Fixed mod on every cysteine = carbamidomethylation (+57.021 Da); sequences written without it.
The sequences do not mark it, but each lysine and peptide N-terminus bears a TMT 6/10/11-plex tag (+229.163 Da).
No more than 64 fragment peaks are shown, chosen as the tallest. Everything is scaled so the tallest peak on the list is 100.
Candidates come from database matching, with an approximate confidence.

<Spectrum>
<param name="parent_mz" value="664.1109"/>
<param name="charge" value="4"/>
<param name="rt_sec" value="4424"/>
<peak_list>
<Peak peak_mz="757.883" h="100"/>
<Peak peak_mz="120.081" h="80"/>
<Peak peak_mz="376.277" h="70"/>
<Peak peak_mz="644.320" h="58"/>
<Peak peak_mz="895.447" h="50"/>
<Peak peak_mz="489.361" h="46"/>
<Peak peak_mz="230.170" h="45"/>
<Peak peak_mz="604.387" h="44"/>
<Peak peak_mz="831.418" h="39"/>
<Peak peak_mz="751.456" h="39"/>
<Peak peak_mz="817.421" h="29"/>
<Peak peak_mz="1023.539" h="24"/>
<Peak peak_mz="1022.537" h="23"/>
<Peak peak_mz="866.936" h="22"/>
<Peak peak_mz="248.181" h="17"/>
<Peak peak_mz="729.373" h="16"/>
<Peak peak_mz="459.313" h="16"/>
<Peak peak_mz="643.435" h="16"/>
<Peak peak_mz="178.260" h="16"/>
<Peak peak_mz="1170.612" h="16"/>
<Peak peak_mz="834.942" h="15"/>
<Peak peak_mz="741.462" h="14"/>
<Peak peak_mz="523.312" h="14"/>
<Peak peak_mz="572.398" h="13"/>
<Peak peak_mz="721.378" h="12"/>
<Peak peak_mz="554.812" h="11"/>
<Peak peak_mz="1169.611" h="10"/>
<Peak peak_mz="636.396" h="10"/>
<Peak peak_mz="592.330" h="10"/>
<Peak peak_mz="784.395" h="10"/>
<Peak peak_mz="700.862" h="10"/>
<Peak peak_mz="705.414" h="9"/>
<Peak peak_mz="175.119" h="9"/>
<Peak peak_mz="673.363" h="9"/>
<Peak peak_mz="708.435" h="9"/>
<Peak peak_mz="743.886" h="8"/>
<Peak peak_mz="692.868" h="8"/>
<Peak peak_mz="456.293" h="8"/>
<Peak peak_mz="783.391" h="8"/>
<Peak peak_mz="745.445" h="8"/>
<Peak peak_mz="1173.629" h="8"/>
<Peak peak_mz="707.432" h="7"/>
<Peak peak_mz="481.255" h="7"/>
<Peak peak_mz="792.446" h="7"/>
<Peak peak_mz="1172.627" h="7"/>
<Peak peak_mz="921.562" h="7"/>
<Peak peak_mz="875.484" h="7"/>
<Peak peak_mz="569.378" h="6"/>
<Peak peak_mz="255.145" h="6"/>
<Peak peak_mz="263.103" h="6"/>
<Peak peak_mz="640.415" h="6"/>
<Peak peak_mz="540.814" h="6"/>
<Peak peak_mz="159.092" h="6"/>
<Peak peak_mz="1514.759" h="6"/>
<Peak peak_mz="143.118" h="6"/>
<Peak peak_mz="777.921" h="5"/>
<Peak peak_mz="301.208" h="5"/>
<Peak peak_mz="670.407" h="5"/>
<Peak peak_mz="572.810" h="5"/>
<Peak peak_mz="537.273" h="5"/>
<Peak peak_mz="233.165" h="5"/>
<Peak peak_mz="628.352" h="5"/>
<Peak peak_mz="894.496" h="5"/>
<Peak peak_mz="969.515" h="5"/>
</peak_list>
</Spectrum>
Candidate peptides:
  ATSRPGCNVDLGGFAGLFDLK (0.99)
PTMs: only the fixed ones | Theoretical neutral mass: 2652.4100 Da | Mass error: +1.7 ppm | Bond coverage: 13 of 20 | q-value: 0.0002 | Precursor neutral mass: 2652.414 Da | Stretches of unproven order: T2-N8, V9-D10
Identified fragments:
mz,ion
376.277,y1 +K
489.361,y2 +L
604.387,y3 +D
751.456,y4 +F
921.562,y6 +GL
301.208,b1 +A
537.273,b8++
644.320,b10++ +VD
700.862,b11++ +L
729.373,b12++ +G
1514.759,b13 +G
757.883,b13++
831.418,b14++ +F
866.936,b15++ +A
895.447,b16++ +G
263.103,internal-FD
120.081,imm(F)
230.170,whole tag

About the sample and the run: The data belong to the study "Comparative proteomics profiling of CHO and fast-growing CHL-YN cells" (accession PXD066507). Sample origin: Cricetulus griseus. RIPA lysis, DTT/iodoacetamide, SP3 cleanup, on-bead trypsin digestion, TMT10plex labelling, pooling, basic reversed-phase fractionation into 24 fractions; nanoLC C18 90 min gradient, Orbitrap Fusion Lumos, data-dependent top-15 HCD MS2. Experimental condition: tmt channels: CHO-K1-IgG cells, CHL-YN-IgG cells, lung tissue (triplicates); fraction: 24. The digest was prepared with trypsin. The instrument in this experiment was Orbitrap Fusion Lumos; ions were fragmented by HCD.